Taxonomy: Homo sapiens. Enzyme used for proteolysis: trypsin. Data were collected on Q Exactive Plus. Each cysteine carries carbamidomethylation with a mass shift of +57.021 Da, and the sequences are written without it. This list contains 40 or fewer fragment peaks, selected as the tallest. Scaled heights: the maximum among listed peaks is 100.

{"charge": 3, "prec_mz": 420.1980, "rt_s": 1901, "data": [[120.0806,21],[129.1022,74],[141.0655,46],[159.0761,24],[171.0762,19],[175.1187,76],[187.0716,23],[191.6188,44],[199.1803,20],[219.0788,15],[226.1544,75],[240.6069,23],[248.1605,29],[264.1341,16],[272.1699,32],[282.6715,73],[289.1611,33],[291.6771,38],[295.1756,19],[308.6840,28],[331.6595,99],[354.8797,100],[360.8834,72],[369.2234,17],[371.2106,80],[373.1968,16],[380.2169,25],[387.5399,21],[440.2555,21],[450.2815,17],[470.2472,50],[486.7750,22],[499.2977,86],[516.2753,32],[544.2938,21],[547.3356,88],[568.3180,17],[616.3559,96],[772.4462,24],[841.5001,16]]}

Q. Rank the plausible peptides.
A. RRS[Phospho]LS[Phospho]PLGGR, 99%

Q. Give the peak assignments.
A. 175.1187 -> y1 | 191.6188 -> b3-H3PO4^2+ | 240.6069 -> b3^2+ | 248.1605 -> b4-H3PO4^2+ | 289.1611 -> y3 | 331.6595 -> b5-H3PO4^2+ | 387.5399 -> prec-H3PO4^3+ | 499.2977 -> y5 | 568.3180 -> y6-H3PO4

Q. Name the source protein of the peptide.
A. Cyclin-dependent kinase 13 (CDK13, Q14004), residues 313 to 322.